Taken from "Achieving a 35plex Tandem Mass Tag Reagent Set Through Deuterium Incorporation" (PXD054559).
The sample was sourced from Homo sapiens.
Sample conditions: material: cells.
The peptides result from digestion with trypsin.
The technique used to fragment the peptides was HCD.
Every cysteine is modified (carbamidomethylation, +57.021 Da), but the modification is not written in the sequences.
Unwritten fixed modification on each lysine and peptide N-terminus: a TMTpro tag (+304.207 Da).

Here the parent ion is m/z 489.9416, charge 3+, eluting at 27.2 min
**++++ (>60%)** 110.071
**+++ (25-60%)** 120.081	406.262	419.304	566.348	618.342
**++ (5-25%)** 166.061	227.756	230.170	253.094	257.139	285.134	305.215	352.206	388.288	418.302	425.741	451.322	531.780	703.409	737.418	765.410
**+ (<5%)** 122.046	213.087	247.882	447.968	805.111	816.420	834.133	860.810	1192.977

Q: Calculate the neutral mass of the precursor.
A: Neutral mass: 1466.803 Da; formula: (m/z − 1.00728) × 3.

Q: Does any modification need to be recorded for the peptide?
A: Modifications to report: none.

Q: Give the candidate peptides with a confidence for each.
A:
1. TPDFHDK | 0.99

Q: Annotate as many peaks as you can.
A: [(451.32, "y1+"), (566.35, "y2+"), (703.41, "y3+"), (352.21, "y3++"), (425.74, "y4++"), (531.78, "y6++"), (406.26, "b1+"), (618.34, "b3+"), (765.41, "b4+"), (737.42, "a4+"), (213.09, "PD internal"), (253.09, "HD internal"), (257.14, "FH-CO internal"), (285.13, "FH internal"), (110.07, "imm(H)"), (120.08, "imm(F)"), (305.22, "cleaved tag")]